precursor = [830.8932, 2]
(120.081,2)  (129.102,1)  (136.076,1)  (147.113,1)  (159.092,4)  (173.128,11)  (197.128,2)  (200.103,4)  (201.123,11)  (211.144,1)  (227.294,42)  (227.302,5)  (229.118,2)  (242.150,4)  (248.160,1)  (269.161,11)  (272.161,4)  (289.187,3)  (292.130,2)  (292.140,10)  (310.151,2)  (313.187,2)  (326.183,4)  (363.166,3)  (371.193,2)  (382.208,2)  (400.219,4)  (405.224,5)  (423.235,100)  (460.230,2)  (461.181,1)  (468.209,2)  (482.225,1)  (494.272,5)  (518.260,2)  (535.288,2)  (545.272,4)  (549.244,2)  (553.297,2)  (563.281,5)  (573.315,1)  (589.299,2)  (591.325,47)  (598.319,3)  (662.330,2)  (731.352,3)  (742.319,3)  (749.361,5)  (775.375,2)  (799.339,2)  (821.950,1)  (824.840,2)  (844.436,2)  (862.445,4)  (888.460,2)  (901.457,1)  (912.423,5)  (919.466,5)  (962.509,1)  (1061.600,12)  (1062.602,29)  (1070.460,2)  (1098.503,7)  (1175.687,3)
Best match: SIAQYWLGC[+47.9847]PAPGHL
How sure: 0.90
Elemental formula: C75H109N19O22S | Cleavages seen: 12 of 14 | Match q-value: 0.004 | Protein match: Vitronectin (VTN, P04004) | Residues: 464-478 | Organism: Homo sapiens | Order not fixed by the main ion series: S1-I2, H14-L15
Explained peaks: 269.161 = y2 | 326.183 = y3 | 423.235 = y4 | 494.272 = y5 | 591.325 = y6 | 742.319 = y7 | 799.339 = y8 | 912.423 = y9 | 1098.503 = y10 | 201.123 = b2 | 272.161 = b3 | 400.219 = b4 | 563.281 = b5 | 749.361 = b6 | 862.445 = b7 | 919.466 = b8 | 1070.460 = b9 | 405.224 = y4-H2O | 382.208 = b4-H2O | 545.272 = b5-H2O | 731.352 = b6-H2O | 844.436 = b7-H2O | 901.457 = b8-H2O | 173.128 = a2 | 535.288 = a5 | 200.103 = int. AQ | 292.130 = int. QY | 292.140 = int. PGH | 313.187 = int. IAQ | 363.166 = int. AQY | 460.230 = int. PAPGH | 549.244 = int. AQYW | 136.076 = imm. Y | 159.092 = imm. W

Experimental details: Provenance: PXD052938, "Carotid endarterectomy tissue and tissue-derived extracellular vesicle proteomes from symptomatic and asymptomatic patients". Source species: Homo sapiens. Carotid endarterectomy specimens from symptomatic and asymptomatic patients were dissected into the maximally diseased plaque zone and adjacent marginal zones. Extracellular vesicles were isolated from each region and profiled by label-free proteomics alongside a subset of intact tissues. The aim is to see how the plaque vesicle proteome differs by symptom status and tissue region. The protease used was trypsin. Instrument: Orbitrap Exploris 480, HCD.